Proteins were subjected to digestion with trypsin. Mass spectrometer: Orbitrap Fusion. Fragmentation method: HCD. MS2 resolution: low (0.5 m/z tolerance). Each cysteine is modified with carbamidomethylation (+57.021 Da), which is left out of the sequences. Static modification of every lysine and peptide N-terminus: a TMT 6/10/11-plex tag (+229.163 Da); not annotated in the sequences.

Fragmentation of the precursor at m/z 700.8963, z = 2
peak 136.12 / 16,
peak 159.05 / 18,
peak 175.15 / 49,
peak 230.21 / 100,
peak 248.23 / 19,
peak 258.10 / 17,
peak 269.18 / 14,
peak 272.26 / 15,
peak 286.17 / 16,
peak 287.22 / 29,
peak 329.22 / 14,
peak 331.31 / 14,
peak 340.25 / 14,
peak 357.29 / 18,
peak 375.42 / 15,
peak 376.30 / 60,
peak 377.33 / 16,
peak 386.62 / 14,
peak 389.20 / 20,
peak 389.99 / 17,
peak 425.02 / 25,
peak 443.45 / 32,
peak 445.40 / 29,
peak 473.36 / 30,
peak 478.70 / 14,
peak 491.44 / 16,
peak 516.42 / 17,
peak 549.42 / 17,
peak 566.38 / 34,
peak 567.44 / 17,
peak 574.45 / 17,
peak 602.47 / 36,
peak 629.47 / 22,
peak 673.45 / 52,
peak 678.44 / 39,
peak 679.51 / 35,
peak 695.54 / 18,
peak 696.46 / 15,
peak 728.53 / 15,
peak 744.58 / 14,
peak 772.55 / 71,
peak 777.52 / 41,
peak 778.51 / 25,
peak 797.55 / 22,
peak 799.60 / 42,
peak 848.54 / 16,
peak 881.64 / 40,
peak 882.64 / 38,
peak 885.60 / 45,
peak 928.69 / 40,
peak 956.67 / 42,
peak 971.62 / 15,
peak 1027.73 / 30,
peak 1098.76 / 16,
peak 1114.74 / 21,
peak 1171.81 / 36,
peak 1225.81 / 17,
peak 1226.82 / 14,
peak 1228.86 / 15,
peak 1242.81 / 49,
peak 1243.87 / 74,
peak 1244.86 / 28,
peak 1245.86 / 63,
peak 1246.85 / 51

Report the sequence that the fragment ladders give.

The precursor m/z of 700.8963 at charge 2+ translates to a neutral mass of 1399.778 Da.

The y series goes from the C-terminus, and its starting value is water plus a proton (19.018):
y1 175.15: +156.13 = R
y(n) 516.42: +341.27 = a gap of unknown composition
y(n) 629.47: +113.05 = L/I
y(n) 728.53: +99.06 = V
y(n) 799.60: +71.07 = A
y(n) 928.69: +129.09 = E
y(n) 1114.74: +186.05 = W
The whole peptide (MH+) lies 286.05 above the last y ion, matching G with the terminal +229.16

With a proton (1.007) as the starting point, the b ladder from the N-terminus reads:
b1 287.22: +286.21 = G with the terminal +229.16
b2 473.36: +186.14 = W
b3 602.47: +129.11 = E
b4 673.45: +70.98 = A
b5 772.55: +99.10 = V
b6 885.60: +113.05 = L/I
b7 956.67: +71.07 = A
b8 1027.73: +71.06 = A
b9 1098.76: +71.03 = A
b10 1226.82: +128.06 = Q
From the last b ion to the whole peptide (MH+, less water): 155.95 = R

The peptide in the match is GWEAVLAAAQR, at 1399.777 Da by calculation. The mass differences alone cannot distinguish L from I.

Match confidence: 0.99
Peak labels: 175.15 -> y(1), 286.17 -> y(2)-17, 287.22 -> b(1), 357.29 -> y(3)-17, 445.40 -> y(4) or a(2), 473.36 -> b(2), 516.42 -> y(5), 574.45 -> a(3), 602.47 -> b(3), 629.47 -> y(6), 673.45 -> b(4), 728.53 -> y(7), 744.58 -> a(5), 772.55 -> b(5), 799.60 -> y(8), 885.60 -> b(6), 928.69 -> y(9), 956.67 -> b(7), 1027.73 -> b(8), 1098.76 -> b(9), 1114.74 -> y(10), 1226.82 -> b(10)